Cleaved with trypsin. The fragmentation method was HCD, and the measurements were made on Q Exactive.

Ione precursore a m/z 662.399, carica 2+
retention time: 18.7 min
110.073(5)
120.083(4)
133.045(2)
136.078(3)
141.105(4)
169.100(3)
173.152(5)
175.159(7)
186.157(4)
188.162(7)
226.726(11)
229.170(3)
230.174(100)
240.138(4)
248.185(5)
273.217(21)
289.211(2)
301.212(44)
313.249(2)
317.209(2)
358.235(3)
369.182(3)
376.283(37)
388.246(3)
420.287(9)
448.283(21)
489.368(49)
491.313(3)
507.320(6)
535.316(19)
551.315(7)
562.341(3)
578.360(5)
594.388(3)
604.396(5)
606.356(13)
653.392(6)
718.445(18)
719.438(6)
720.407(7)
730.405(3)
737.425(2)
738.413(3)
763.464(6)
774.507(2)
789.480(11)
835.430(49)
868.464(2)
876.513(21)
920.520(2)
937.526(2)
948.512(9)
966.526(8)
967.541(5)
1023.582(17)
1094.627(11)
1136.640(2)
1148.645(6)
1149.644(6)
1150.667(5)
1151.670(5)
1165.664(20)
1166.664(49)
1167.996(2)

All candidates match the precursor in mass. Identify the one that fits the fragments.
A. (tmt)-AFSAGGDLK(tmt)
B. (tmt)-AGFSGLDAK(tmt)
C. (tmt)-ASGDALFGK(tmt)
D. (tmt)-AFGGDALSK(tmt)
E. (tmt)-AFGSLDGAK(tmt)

Final answer: A, (tmt)-AFSAGGDLK(tmt).

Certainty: almost certain
Identified fragments:
* 120.08 = F immonium
* 230.17 = whole tag
* 273.22 = a1
* 301.21 = b1
* 376.28 = y1
* 420.29 = a2
* 448.28 = b2
* 489.37 = y2
* 507.32 = a3
* 535.32 = b3
* 578.36 = a4
* 604.40 = y3
* 606.36 = b4
* 653.39 = precursor-H2O++
* 718.45 = y5
* 719.44 = y5 M+1
* 720.41 = b6
* 789.48 = y6
* 835.43 = b7
* 876.51 = y7
* 920.52 = a8
* 948.51 = b8
* 1023.58 = y8